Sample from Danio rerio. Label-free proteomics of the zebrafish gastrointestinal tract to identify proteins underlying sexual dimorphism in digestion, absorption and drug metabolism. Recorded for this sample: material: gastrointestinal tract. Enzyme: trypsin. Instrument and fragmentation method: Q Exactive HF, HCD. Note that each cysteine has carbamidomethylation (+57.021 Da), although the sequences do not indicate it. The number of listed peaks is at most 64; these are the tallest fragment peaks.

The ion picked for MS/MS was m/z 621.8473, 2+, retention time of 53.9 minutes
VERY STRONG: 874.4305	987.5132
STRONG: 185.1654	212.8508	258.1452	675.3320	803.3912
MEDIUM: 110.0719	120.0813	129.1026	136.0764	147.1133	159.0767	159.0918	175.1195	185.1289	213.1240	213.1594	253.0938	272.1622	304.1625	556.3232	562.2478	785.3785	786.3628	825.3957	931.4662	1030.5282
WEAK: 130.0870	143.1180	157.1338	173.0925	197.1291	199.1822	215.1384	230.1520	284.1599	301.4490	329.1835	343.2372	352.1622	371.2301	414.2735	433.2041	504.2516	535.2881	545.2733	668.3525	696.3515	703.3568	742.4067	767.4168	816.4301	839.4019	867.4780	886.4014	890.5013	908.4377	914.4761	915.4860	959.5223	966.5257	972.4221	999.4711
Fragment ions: [(175.12, "y_1"), (556.32, "y_5"), (703.36, "y_6"), (816.43, "y_7"), (931.47, "y_8"), (1030.53, "y_9"), (213.16, "b_2"), (185.17, "a_2")]
Rank 1: LVVDLM(+15.99)PNGLR
Estimated probability: 0.90
Mods: oxidation on M6
Molecular formula: C54H95N15O16S
Calculated monoisotopic mass: 1241.6802 Da
Explained intensity: 15%
Cleavages seen: 6 of 10
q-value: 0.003
Taxon: Danio rerio
Looks chimeric with: TGVLAQLEEER [z=2] - b_2 159.08, b_3 258.15, y_2 304.16, b_4 371.23, y_3 433.20, y_4 562.25, y_5 675.33, y_6 803.39, y_7 874.43, y_8 987.51